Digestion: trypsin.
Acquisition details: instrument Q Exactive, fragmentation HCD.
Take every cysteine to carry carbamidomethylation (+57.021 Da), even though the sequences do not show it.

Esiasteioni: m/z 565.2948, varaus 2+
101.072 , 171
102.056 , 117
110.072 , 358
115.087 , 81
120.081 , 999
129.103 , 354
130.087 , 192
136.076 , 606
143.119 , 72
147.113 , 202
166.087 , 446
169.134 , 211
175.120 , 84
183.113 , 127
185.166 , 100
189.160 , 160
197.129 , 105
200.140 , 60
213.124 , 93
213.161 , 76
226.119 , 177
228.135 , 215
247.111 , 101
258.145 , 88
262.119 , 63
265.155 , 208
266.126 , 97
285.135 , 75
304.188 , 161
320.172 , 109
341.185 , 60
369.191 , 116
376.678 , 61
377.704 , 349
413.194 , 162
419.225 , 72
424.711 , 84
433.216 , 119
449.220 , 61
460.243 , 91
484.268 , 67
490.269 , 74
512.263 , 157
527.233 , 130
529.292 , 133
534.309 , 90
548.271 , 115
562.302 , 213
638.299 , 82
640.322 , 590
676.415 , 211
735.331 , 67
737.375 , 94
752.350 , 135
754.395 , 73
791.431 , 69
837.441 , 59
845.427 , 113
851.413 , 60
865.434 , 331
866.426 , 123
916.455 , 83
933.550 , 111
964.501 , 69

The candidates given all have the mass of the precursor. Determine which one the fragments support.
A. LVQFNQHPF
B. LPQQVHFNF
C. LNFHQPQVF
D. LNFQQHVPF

LNFHQPQVF, choice C.

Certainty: 99%
Matched peaks:
mz,ion
120.08,immonium F
640.32,b5
166.09,y1
110.07,immonium H
865.43,b7
228.14,b2
265.16,y2
101.07,immonium Q
413.19,FHQ internal
512.26,b4
527.23,NFHQ internal
433.22,b7²⁺
369.19,b6²⁺
737.38,b6
424.71,b7-NH3²⁺
490.27,y4
964.50,b8
484.27,a4
200.14,a2
837.44,a7